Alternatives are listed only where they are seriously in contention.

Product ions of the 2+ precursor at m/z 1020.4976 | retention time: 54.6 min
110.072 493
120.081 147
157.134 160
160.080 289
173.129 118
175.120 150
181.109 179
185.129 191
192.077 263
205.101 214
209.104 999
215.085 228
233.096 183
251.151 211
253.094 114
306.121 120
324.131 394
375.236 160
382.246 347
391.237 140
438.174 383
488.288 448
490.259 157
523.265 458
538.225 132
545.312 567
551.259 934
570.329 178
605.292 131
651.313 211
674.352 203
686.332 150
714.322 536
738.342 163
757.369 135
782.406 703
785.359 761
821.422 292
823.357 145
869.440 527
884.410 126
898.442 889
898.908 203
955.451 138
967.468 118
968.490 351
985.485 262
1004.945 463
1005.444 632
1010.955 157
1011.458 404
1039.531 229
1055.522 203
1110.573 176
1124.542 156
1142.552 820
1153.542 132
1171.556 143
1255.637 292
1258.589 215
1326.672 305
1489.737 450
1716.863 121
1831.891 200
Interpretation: AHDGGIYAISWSPDSTHLL (0.99)
Modified residues: none
Formula: C92H134N24O29
Error: +2.8 ppm
Bond coverage: 12 of 18
Protein: WD repeat-containing protein 1 (WDR1, O75083)
Observed mass: 2038.981 Da
Identified fragments:
- 382.246: y3+
- 570.329: y5+
- 782.406: y7+
- 869.440: y8+
- 1055.522: y9+
- 1142.552: y10+
- 1255.637: y11+
- 1326.672: y12+
- 1489.737: y13+
- 1716.863: y16+
- 1831.891: y17+
- 209.104: b2+
- 324.131: b3+
- 438.174: b5+
- 551.259: b6+
- 714.322: b7+
- 785.359: b8+
- 898.442: b9+
- 985.485: b10+
- 1171.556: b11+
- 1258.589: b12+
- 1124.542: y10-H2O+
- 821.422: y15-H2O++
- 306.121: b3-H2O+
- 967.468: b10-H2O+
- 1153.542: b11-H2O+
- 181.109: a2+
- 523.265: a6+
- 686.332: a7+
- 757.369: a8+
- 157.134: int. AI-CO
- 185.129: int. AI
- 251.151: int. HL
- 253.094: int. HD
- 538.225: int. PDSTH
- 651.313: int. PDSTHL
- 110.072: imm(H)

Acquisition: The sample derives from Homo sapiens. Dissociation method: HCD.